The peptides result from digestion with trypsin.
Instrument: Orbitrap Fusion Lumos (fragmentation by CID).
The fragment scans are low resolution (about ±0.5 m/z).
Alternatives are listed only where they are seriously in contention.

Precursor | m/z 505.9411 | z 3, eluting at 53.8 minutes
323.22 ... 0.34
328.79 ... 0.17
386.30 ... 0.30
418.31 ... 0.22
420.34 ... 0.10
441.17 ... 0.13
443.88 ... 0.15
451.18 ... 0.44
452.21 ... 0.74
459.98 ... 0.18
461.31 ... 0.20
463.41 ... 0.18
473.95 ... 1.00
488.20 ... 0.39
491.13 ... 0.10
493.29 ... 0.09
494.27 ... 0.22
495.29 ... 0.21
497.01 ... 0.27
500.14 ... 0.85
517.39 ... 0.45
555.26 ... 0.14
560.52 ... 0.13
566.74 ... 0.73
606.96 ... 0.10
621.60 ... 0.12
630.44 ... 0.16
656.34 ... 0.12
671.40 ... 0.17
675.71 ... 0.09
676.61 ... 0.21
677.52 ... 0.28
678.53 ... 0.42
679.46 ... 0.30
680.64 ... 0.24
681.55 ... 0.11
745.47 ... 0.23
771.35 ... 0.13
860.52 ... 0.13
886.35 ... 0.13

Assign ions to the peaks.
328.79 (y5++), 386.30 (y6++), 418.31 (b1+), 441.17 (y3+), 443.88 (y7++), 517.39 (b2+), 555.26 (y4+), 606.96 (b8++), 630.44 (b3+), 656.34 (y5+), 671.40 (b9++), 745.47 (b4+), 771.35 (y6+), 860.52 (b5+), 886.35 (y7+)

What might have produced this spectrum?
(tmtpro)-LVLDDTNHER
Confidence in the match: confident, 99%
Competing matches: nothing close